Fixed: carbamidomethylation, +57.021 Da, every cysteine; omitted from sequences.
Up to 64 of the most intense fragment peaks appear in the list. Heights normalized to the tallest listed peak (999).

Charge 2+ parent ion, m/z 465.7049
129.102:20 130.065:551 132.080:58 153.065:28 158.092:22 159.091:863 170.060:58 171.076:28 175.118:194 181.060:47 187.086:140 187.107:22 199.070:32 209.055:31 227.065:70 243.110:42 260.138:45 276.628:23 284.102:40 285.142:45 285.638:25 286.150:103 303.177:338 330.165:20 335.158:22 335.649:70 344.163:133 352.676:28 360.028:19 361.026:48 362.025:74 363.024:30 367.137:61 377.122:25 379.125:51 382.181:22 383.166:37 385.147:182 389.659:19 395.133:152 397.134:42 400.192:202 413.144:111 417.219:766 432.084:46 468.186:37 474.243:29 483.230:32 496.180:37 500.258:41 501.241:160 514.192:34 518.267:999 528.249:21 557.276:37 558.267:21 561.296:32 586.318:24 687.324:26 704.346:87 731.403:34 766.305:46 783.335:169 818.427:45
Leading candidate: (-17.03)-QDWTNQR (confidence 99%)
Modifications: cyclisation to pyroglutamate on the N-terminus
Formula: C39H55N13O14
Calculated mass: 929.3991 Da
Mass error: -4.2 ppm
Bonds covered: 5 of 6
From protein: ER membrane protein complex subunit 9 (EMC9, Q9Y3B6)
Residues: 184-190
Organism: Homo sapiens
Labelled peaks:
129.102 20 unassigned
130.065 551 unassigned
132.080 58 unassigned
153.065 28 unassigned
158.092 22 y1-NH3
159.091 863 imm. W
170.060 58 unassigned
171.076 28 unassigned
175.118 194 y1
181.060 47 unassigned
187.086 140 unassigned
187.107 22 unassigned
199.070 32 a2
209.055 31 b2-H2O
227.065 70 b2
243.110 42 NQ internal
260.138 45 unassigned
276.628 23 unassigned
284.102 40 unassigned
285.142 45 unassigned
285.638 25 unassigned
286.150 103 y2-NH3
303.177 338 y2
330.165 20 unassigned
335.158 22 unassigned
335.649 70 unassigned
344.163 133 y5-NH3 2+
352.676 28 y5 2+
360.028 19 unassigned
361.026 48 unassigned
362.025 74 unassigned
363.024 30 unassigned
367.137 61 unassigned
377.122 25 unassigned
379.125 51 unassigned
382.181 22 unassigned
383.166 37 unassigned
385.147 182 a3
389.659 19 unassigned
395.133 152 b3-H2O
397.134 42 unassigned
400.192 202 y3-NH3
413.144 111 b3
417.219 766 y3
432.084 46 unassigned
468.186 37 unassigned
474.243 29 unassigned
483.230 32 unassigned
496.180 37 b4-H2O
500.258 41 y4-H2O
501.241 160 y4-NH3
514.192 34 b4
518.267 999 y4
528.249 21 unassigned
557.276 37 unassigned
558.267 21 unassigned
561.296 32 unassigned
586.318 24 unassigned
687.324 26 y5-NH3
704.346 87 y5
731.403 34 unassigned
766.305 46 unassigned
783.335 169 unassigned
818.427 45 unassigned

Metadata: The analysed material came from Homo sapiens. The protease used was trypsin. Fragmented by HCD.